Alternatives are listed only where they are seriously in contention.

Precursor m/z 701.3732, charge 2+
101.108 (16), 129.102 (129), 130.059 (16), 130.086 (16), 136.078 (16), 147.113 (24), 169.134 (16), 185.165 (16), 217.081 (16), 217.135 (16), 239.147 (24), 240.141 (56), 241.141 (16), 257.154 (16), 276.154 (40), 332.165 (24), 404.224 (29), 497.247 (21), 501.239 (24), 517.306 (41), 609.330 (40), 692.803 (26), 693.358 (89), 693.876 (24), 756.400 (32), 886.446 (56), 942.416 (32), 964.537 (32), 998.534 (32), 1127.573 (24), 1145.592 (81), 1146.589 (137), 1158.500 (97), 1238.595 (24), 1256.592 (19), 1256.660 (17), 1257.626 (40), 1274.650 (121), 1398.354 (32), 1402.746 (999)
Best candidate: KQFIEFLGYEK [99%]
Precursor error: -1.5 ppm | Bond coverage: 7 of 10 | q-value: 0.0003 | Neutral mass: 1400.732 Da | Residues whose order the peaks leave open: K1-Q2, L7-Y9
Fragment ions:
101.108 16 a1+
129.102 129 y1-H2O+
130.059 16 ?
130.086 16 y1-NH3+
136.078 16 imm. Y
147.113 24 y1+
169.134 16 ?
185.165 16 ?
217.081 16 ?
217.135 16 ?
239.147 24 b2-H2O+
240.141 56 ?
241.141 16 ?
257.154 16 ?
276.154 40 y2+
332.165 24 ?
404.224 29 b3+
497.247 21 ?
501.239 24 ?
517.306 41 b4+
609.330 40 y5+
692.803 26 ?
693.358 89 ?
693.876 24 ?
756.400 32 y6+
886.446 56 ?
942.416 32 ?
964.537 32 ?
998.534 32 y8+
1127.573 24 y9-H2O+
1145.592 81 y9+
1146.589 137 ?
1158.500 97 ?
1238.595 24 b10-NH3+
1256.592 19 ?
1256.660 17 ?
1257.626 40 ?
1274.650 121 ?
1398.354 32 ?
1402.746 999 ?

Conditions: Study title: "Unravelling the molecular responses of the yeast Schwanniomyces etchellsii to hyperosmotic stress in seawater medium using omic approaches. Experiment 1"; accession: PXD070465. Sample conditions: organism: Schwanniomyces etchellsii; strain: CECT 11406; material: yeast cells. The proteins were cleaved with trypsin. Recorded on TripleTOF 6600+.